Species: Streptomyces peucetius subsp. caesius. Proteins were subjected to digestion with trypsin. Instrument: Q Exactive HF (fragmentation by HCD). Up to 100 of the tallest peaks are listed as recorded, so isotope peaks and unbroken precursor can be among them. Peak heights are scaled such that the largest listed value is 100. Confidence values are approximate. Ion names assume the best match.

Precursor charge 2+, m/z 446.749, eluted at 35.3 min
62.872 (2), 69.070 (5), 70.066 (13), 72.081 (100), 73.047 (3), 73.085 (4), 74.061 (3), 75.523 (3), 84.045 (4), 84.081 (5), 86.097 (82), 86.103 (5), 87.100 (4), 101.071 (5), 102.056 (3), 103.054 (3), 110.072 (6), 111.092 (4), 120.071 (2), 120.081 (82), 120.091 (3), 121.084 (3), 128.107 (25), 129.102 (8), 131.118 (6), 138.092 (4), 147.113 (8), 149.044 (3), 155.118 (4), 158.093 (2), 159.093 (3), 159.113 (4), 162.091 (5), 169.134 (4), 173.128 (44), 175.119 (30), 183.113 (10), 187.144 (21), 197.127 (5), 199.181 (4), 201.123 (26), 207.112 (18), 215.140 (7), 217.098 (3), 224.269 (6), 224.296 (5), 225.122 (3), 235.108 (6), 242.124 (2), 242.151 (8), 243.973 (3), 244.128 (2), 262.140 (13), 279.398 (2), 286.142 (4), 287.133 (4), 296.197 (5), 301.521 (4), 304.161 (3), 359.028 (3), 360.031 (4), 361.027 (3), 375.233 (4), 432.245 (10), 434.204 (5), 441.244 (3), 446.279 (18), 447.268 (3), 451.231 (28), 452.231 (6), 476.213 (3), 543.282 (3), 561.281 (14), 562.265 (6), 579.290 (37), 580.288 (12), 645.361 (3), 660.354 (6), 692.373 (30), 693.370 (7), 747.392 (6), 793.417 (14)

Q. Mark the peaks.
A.
y_1 +R 175.119
y_2 +E 304.161
y_3 +F 451.231
y_4 +Q 579.290
y_5 +I 692.373
y_6 +T 793.417
b_2 +VT 201.123
y_1-17 158.093
y_2-17 287.133
y_3-17 434.204
y_4-18 561.281
y_4-17 562.265
b_2-18 183.113
b_3-18 296.197
a_2 173.128
int. TI-28 187.144
int. TI-18 197.127
int. TI 215.140
int. IQ 242.151
immonium V 72.081
immonium T 74.061
immonium E-18 84.045
immonium L/I 86.097
immonium Q 101.071
immonium E 102.056
immonium F 120.081
immonium V iso1 73.085
immonium L/I iso1 87.100
immonium F iso1 121.084
y_3 iso1 452.231
y_4 iso1 580.288
y_5 iso1 693.370

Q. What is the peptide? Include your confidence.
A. VTIQFER
Confidence: confident, 99%

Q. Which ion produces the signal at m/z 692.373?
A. Ion: y_5. m/z: 692.373. Corresponds to the last 5 residues (IQFER), charge 1+.

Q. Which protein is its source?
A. Thioesterase family protein (OGH68_27430, A0ABY6ICU6), residues 107 to 113.

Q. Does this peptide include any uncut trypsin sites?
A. None.